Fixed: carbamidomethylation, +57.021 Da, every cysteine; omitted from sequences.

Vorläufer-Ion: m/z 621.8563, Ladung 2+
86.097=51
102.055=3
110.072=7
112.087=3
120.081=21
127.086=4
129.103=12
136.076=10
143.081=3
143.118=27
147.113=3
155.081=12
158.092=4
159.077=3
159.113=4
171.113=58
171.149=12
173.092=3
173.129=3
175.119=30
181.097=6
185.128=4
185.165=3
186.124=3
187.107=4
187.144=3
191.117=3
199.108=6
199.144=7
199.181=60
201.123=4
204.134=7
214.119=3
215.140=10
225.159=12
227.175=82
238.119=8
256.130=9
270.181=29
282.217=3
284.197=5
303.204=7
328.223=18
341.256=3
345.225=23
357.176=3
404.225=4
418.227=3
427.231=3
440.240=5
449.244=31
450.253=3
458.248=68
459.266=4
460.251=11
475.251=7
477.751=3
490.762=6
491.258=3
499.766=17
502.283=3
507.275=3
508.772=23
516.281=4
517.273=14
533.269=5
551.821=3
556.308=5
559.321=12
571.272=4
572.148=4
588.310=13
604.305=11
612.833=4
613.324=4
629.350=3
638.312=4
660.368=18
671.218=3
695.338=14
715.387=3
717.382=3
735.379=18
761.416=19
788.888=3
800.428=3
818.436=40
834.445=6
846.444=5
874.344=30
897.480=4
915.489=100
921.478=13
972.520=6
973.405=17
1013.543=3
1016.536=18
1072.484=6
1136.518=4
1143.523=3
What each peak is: 175.119 y1 | 345.225 y3 | 460.251 y4 | 559.321 y5 | 660.368 y6 | 761.416 y7 | 818.436 y8 | 915.489 y9 | 458.248 y9(2+) | 1016.536 y10 | 508.772 y10(2+) | 227.175 b2 | 328.223 b3 | 158.092 y1-NH3 | 800.428 y8-H2O | 897.480 y9-H2O | 449.244 y9-H2O(2+) | 499.766 y10-H2O(2+) | 556.308 y11-H2O(2+) | 199.181 a2 | 127.086 int(PG-CO) | 143.118 int(AV-CO) | 155.081 int(PG) | 159.077 int(GT) | 171.113 int(AV) | 173.129 int(TV-CO) | 181.097 int(TP-H2O) | 187.144 int(LT-CO) | 199.108 int(TP) | 201.123 int(TV) | 215.140 int(LT) | 238.119 int(TPG-H2O) | 256.130 int(TPG) | 357.176 int(TPGT) | 571.272 int(PGTTVD) | 86.097 imm. L/I | 112.087 imm. R-NH3
Sequences that fit:
1. LLTPGTTVDAVR [confident, 99%]
Monoisotopic mass: 1241.6980 Da | Intensity explained: 65% | Bond coverage: 9 of 11 | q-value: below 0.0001 | Protein match: Methylthioribose recycling protein (FRAAL1968, Q0RPB5) | Taxon: Frankia alni

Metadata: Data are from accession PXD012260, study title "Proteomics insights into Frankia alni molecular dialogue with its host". The sample was obtained from Frankia alni ACN14a. Recorded for this sample: strain: ACN14a. Digestion protease: trypsin. Note that the instrument was Q Exactive.